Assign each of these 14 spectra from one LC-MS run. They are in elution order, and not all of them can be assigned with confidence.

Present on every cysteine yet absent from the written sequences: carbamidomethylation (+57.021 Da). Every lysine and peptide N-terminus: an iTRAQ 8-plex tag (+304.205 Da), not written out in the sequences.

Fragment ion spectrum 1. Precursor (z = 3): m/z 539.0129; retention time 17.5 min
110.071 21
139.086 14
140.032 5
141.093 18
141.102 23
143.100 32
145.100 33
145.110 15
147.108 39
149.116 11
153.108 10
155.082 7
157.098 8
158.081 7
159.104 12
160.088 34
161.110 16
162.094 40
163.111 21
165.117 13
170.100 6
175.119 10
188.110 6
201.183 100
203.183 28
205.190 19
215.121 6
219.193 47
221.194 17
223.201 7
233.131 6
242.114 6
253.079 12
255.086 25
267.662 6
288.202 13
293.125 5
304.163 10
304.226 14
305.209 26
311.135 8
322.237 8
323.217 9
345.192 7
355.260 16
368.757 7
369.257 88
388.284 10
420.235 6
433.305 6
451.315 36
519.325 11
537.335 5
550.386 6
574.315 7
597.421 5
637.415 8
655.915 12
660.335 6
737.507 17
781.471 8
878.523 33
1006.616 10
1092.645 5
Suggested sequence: KPGSSVK
Confidence: 0.99
PTMs: only the fixed ones
Interpreted peaks: 451.315 (y1 +K), 550.386 (y2 +V), 637.415 (y3 +S), 781.471 (y5 +GS), 878.523 (y6 +P), 737.507 (b1 +K), 369.257 (b1^2+), 433.305 (y1-H2O), 305.209 (whole tag)

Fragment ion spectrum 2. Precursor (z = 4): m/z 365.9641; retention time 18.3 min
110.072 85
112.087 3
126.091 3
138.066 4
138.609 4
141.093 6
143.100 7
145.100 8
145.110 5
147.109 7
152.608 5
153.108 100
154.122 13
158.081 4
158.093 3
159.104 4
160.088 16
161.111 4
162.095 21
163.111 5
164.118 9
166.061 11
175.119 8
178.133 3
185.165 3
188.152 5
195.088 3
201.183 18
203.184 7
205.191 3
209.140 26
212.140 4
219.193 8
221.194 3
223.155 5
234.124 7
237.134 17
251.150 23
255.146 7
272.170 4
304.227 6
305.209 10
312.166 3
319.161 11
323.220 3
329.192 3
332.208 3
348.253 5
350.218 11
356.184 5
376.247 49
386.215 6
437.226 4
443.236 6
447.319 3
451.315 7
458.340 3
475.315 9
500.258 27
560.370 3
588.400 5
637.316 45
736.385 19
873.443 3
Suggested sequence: AVLHVHGGGGPR
Confidence: 0.99
PTMs: only the fixed ones; Protein's organism: Homo sapiens
Interpreted peaks: 175.119 (y1 +R), 272.170 (y2 +P), 329.192 (y3 +G), 386.215 (y4 +G), 443.236 (y5 +G), 500.258 (y6 +G), 637.316 (y7 +H), 319.161 (y7^2+), 736.385 (y8 +V), 873.443 (y9 +H), 437.226 (y9^2+), 376.247 (b1 +A), 475.315 (b2 +V), 588.400 (b3 +L), 158.093 (y1-NH3), 255.146 (y2-NH3), 312.166 (y3-NH3), 348.253 (a1), 447.319 (a2), 195.088 (int HG), 209.140 (int HV-CO), 223.155 (int LH-CO), 237.134 (int HV), 251.150 (int LH), 350.218 (int VLH), 110.072 (immonium H), 112.087 (immonium R-NH3)

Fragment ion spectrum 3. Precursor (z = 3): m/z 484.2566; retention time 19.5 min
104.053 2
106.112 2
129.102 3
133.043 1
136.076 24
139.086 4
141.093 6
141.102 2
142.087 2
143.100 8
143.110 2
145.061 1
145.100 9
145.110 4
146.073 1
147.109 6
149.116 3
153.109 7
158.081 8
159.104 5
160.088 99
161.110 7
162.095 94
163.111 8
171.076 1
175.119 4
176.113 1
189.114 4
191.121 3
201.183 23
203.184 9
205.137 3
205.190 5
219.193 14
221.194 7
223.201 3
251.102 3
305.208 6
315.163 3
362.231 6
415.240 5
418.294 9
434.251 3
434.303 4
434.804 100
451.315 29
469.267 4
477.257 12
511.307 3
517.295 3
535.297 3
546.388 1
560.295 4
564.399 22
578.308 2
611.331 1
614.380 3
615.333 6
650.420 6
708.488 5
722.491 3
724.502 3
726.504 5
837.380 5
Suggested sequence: GDTSGDYK
Confidence: 0.90
PTMs: only the fixed ones; Protein's organism: Homo sapiens
Interpreted peaks: 451.315 (y1 +K), 614.380 (y2 +Y), 362.231 (b1 +G), 477.257 (b2 +D), 578.308 (b3 +T), 837.380 (b6 +SGD), 560.295 (b3-H2O), 136.076 (immonium Y), 305.208 (whole tag)

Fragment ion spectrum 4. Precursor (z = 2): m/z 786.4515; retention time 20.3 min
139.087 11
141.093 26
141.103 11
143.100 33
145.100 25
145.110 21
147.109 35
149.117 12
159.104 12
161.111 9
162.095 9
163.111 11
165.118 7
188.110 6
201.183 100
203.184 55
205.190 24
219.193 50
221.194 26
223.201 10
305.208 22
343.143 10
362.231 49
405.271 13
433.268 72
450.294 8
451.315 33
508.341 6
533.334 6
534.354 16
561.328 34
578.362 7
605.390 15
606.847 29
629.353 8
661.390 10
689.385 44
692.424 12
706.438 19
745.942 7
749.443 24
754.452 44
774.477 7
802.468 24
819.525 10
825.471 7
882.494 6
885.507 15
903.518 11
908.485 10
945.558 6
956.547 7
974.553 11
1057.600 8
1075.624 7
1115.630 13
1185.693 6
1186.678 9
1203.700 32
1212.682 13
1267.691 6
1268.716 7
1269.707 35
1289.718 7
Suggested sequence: QQQLTAM[+15.9949]K
Confidence: 0.99
PTMs: oxidation on M7
Interpreted peaks: 451.315 (y1 +K), 433.268 (b1 +Q), 561.328 (b2 +Q), 689.385 (b3 +Q), 802.468 (b4 +L), 903.518 (b5 +T), 974.553 (b6 +A), 534.354 (y2-CH4SO), 605.390 (y3-CH4SO), 706.438 (y4-CH4SO), 819.525 (y5-CH4SO), 885.507 (b5-H2O), 956.547 (b6-H2O), 405.271 (a1), 533.334 (a2), 661.390 (a3), 774.477 (a4), 754.452 (p-CH4SO^2+)

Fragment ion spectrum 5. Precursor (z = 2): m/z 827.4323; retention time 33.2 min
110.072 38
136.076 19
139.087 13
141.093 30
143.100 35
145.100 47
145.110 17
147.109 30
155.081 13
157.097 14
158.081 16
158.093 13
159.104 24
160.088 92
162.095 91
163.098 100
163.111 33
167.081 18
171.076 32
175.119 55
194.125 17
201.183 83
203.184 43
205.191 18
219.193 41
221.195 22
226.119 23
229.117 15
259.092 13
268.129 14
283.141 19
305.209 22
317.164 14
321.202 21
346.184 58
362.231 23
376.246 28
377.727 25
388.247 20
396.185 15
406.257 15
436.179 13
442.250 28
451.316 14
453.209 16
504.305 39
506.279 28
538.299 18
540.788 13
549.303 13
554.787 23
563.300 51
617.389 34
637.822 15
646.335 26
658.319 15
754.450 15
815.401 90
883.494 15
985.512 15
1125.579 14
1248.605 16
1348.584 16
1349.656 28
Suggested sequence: TASLTSAASVDGNR
Confidence: 0.60
Interpreted peaks: 175.119 (y1 +R), 346.184 (y3 +GN), 1248.605 (y13), 406.257 (b1 +T), 158.093 (y1-NH3)

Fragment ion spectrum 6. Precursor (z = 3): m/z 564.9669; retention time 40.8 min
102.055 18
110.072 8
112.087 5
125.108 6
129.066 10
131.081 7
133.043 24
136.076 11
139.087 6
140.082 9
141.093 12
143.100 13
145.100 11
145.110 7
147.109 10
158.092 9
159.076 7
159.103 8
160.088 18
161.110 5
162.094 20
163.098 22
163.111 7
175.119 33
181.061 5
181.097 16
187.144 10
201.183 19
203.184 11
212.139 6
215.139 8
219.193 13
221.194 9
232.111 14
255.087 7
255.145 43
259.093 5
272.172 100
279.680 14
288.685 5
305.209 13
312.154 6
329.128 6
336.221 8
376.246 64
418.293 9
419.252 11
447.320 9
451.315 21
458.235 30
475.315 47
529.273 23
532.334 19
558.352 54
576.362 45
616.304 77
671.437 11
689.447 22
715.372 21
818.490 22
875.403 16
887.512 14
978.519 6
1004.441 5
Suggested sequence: AVTLECVSAGEPR
Confidence: 0.99
PTMs: only the fixed ones; Protein's organism: Homo sapiens
Interpreted peaks: 175.119 (y1 +R), 272.172 (y2 +P), 458.235 (y4 +GE), 529.273 (y5 +A), 616.304 (y6 +S), 715.372 (y7 +V), 875.403 (y8 +C), 1004.441 (y9 +E), 376.246 (b1 +A), 475.315 (b2 +V), 576.362 (b3 +T), 689.447 (b4 +L), 818.490 (b5 +E), 978.519 (b6 +C), 158.092 (y1-NH3), 255.145 (y2-NH3), 558.352 (b3-H2O), 671.437 (b4-H2O), 447.320 (a2), 129.066 (int AG), 131.081 (int SA-CO), 159.076 (int SA), 187.144 (int TL-CO), 215.139 (int TL), 102.055 (immonium E), 112.087 (immonium R-NH3), 133.043 (immonium C(cam)), 305.209 (whole tag)

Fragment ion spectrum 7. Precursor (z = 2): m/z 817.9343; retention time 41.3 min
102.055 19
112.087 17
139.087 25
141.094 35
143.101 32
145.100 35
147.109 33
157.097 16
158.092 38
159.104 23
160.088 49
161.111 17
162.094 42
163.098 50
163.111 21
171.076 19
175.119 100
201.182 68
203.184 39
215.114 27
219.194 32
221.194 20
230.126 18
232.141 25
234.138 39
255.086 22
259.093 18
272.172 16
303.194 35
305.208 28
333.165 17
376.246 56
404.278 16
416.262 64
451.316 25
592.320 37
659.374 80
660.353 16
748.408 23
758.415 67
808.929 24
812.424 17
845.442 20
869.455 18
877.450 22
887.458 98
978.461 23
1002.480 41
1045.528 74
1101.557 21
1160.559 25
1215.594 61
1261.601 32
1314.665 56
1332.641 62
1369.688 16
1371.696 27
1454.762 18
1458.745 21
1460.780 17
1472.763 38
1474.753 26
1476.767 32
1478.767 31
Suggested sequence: ERAEADVASLNR
Confidence: 0.90
PTMs: only the fixed ones; Protein's organism: Homo sapiens
Interpreted peaks: 175.119 (y1 +R), 659.374 (y6), 845.442 (y8 +AD), 1045.528 (y10 +AE), 1460.780 (b11), 158.092 (y1-NH3), 592.320 (y11-H2O^2+), 808.929 (p-H2O^2+), 102.055 (immonium E), 112.087 (immonium R-NH3)

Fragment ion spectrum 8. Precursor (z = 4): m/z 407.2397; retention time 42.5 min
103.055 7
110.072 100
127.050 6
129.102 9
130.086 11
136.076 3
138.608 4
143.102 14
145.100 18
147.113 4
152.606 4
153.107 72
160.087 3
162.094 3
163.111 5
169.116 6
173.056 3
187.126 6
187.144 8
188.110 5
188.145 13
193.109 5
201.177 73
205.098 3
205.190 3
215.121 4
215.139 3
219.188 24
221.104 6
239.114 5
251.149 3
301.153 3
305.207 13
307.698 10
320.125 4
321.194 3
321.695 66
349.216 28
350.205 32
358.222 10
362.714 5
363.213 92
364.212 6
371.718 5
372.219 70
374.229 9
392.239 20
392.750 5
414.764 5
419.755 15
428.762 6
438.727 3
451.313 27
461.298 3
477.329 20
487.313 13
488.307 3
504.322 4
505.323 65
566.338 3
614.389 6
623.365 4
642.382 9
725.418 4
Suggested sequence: SLHTLFGDK
Confidence: 0.99
PTMs: only the fixed ones; Protein's organism: Homo sapiens
Interpreted peaks: 451.313 (y1 +K), 566.338 (y2 +D), 623.365 (y3 +G), 392.239 (b1 +S), 505.323 (b2 +L), 642.382 (b3 +H), 321.695 (b3^2+), 372.219 (b4^2+ +T), 428.762 (b5^2+ +L), 487.313 (b2-H2O), 725.418 (b4-H2O), 363.213 (b4-H2O^2+), 419.755 (b5-H2O^2+), 477.329 (a2), 614.389 (a3), 173.056 (int GD), 187.144 (int TL-CO), 215.139 (int TL), 221.104 (int HT-H2O), 239.114 (int HT), 251.149 (int LH), 110.072 (immonium H)

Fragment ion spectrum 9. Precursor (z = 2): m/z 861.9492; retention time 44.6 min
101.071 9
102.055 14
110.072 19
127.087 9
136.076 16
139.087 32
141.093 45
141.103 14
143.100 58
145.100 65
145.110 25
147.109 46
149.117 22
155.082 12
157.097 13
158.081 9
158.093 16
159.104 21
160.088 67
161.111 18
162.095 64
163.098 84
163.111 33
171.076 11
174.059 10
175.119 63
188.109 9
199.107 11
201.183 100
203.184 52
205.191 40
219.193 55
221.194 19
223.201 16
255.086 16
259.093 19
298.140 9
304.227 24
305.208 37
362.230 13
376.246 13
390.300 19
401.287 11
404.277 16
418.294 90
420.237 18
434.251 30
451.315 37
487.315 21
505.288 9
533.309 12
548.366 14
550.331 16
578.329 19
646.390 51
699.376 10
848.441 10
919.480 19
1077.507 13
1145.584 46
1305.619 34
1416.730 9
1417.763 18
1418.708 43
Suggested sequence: LCPEASDIATSVR
Confidence: 0.99
PTMs: only the fixed ones; Protein's organism: Homo sapiens
Interpreted peaks: 175.119 (y1 +R), 533.309 (y5), 646.390 (y6 +I), 848.441 (y8 +SD), 919.480 (y9 +A), 1145.584 (y11 +PE), 1305.619 (y12 +C), 418.294 (b1 +L), 578.329 (b2 +C), 1077.507 (b7), 158.093 (y1-NH3), 390.300 (a1), 550.331 (a2), 298.140 (int PEA), 102.055 (immonium E)

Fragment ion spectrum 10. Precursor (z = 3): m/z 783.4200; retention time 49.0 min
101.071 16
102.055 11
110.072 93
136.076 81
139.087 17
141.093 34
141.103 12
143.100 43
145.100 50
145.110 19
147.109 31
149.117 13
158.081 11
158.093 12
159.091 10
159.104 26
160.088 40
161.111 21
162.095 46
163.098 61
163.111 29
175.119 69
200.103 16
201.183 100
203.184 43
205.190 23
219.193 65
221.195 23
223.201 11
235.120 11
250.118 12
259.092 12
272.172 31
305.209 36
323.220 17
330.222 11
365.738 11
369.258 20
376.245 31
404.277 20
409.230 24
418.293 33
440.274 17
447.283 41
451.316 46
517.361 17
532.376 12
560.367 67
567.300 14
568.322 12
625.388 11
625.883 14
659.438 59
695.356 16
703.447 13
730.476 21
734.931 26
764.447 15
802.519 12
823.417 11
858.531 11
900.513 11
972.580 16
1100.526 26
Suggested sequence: AALVAQNYINYQQGTPHR
Confidence: 0.99
PTMs: only the fixed ones; Protein's organism: Homo sapiens
Interpreted peaks: 175.119 (y1 +R), 409.230 (y3 +PH), 567.300 (y5 +GT), 695.356 (y6 +Q), 823.417 (y7 +Q), 1100.526 (y9 +NY), 376.245 (b1 +A), 447.283 (b2 +A), 560.367 (b3 +L), 659.438 (b4 +V), 730.476 (b5 +A), 858.531 (b6 +Q), 972.580 (b7 +N), 158.093 (y1-NH3), 532.376 (a3), 101.071 (immonium Q), 110.072 (immonium H), 136.076 (immonium Y)

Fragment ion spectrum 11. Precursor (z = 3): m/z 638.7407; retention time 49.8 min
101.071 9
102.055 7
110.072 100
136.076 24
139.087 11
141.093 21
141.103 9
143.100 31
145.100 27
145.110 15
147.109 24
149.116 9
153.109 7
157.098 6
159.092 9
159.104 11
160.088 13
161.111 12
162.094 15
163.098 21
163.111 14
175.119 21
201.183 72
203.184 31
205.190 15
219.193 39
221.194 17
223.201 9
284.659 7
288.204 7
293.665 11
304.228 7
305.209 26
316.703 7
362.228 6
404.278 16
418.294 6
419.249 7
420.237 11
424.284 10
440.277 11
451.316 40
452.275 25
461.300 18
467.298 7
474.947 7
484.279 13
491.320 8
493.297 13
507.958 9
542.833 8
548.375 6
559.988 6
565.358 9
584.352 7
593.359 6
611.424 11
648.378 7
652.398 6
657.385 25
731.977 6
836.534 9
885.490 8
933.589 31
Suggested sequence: FPKPPQPIILR
Confidence: 0.90
PTMs: only the fixed ones; Protein's organism: Homo sapiens
Interpreted peaks: 175.119 (y1 +R), 288.204 (y2 +L), 611.424 (y5 +PII), 836.534 (y7 +PQ), 933.589 (y8 +P), 467.298 (y8^2+), 731.977 (y10^2+ +PK), 491.320 (b3^2+ +FPK), 652.398 (b6^2+ +PPQ), 424.284 (a1), 101.071 (immonium Q)

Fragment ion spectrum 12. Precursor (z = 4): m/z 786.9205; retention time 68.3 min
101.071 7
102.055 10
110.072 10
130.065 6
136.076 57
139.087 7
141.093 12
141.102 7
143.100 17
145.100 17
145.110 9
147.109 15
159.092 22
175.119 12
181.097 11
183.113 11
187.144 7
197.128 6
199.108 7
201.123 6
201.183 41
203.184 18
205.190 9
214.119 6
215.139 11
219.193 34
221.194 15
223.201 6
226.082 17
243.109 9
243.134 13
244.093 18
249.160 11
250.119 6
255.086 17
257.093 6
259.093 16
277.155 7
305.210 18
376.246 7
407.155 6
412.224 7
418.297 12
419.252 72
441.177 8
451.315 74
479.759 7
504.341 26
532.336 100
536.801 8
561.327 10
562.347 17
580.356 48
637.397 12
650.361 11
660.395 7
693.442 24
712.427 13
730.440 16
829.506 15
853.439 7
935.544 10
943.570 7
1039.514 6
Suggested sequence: NIPTVNENLENYYLEVNQLEK
Confidence: 0.90
PTMs: only the fixed ones; Protein's organism: Homo sapiens
Interpreted peaks: 451.315 (y1 +K), 580.356 (y2 +E), 693.442 (y3 +L), 935.544 (y5 +NQ), 419.252 (b1 +N), 532.336 (b2 +I), 730.440 (b4 +PT), 829.506 (b5 +V), 562.347 (y2-H2O), 712.427 (b4-H2O), 504.341 (a2), 181.097 (int PT-H2O), 183.113 (int TV-H2O), 199.108 (int PT), 201.123 (int TV), 214.119 (int VN), 215.139 (int LE-CO), 226.082 (int NE-H2O), 243.109 (int NQ), 243.134 (int LE), 244.093 (int NE), 249.160 (int YL-CO), 277.155 (int YL), 407.155 (int ENY), 441.177 (int NYY), 101.071 (immonium Q), 102.055 (immonium E), 136.076 (immonium Y), 305.210 (whole tag)

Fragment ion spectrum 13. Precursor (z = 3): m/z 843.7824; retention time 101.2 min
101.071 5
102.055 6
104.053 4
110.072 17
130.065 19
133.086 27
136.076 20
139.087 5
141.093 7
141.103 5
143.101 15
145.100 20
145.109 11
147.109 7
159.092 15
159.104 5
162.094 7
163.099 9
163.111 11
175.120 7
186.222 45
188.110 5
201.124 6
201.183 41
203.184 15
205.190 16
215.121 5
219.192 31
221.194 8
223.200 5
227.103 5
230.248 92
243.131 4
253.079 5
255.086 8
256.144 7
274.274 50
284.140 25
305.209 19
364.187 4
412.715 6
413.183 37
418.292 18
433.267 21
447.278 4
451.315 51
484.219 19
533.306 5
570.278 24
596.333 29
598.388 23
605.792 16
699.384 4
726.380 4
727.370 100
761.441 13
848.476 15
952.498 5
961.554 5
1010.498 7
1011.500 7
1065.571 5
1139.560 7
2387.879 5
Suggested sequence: QYMPWEAALSSLSYFK
Confidence: 0.99
PTMs: only the fixed ones; Protein's organism: Homo sapiens
Interpreted peaks: 451.315 (y1 +K), 598.388 (y2 +F), 761.441 (y3 +Y), 848.476 (y4 +S), 961.554 (y5 +L), 433.267 (b1 +Q), 596.333 (b2 +Y), 727.370 (b3 +M), 1010.498 (b5 +PW), 1139.560 (b6 +E), 699.384 (a3), 484.219 (int PWEA), 101.071 (immonium Q), 102.055 (immonium E), 104.053 (immonium M), 136.076 (immonium Y), 159.092 (immonium W), 305.209 (whole tag), 1011.500 (b5 13C)

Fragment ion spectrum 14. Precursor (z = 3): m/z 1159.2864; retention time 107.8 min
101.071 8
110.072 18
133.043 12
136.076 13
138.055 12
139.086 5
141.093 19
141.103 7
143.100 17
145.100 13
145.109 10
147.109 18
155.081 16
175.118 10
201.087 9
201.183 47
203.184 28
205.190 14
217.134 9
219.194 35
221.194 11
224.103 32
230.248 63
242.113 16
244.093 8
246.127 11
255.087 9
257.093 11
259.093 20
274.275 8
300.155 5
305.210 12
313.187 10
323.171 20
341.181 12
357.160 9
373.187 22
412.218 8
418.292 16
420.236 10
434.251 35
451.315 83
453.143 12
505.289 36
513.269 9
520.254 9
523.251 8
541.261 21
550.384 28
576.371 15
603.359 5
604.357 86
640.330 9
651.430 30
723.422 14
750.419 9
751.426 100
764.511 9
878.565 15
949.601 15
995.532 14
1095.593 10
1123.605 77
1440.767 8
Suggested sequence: EAVFPFQPGSVAEVCITFDQANLTVK
Confidence: 0.90
PTMs: only the fixed ones; Protein's organism: Homo sapiens
Interpreted peaks: 451.315 (y1 +K), 550.384 (y2 +V), 651.430 (y3 +T), 764.511 (y4 +L), 878.565 (y5 +N), 949.601 (y6 +A), 434.251 (b1 +E), 505.289 (b2 +A), 604.357 (b3 +V), 751.426 (b4 +F), 995.532 (b6 +PF), 1123.605 (b7 +Q), 155.081 (int PG), 201.087 (int AE), 224.103 (int PGS-H2O), 242.113 (int PGS), 244.093 (int DQ), 300.155 (int VAE), 341.181 (int PGSV), 373.187 (int PFQ), 412.218 (int PGSVA), 520.254 (int FPFQ), 541.261 (int PGSVAE), 101.071 (immonium Q), 133.043 (immonium C(cam)), 305.210 (whole tag)

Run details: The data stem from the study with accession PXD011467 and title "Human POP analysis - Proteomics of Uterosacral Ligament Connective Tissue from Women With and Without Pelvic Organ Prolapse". Sample organism: Homo sapiens. The sample: material: uterosacral ligament connective tissue. Digest: trypsin. Data were collected on Q Exactive.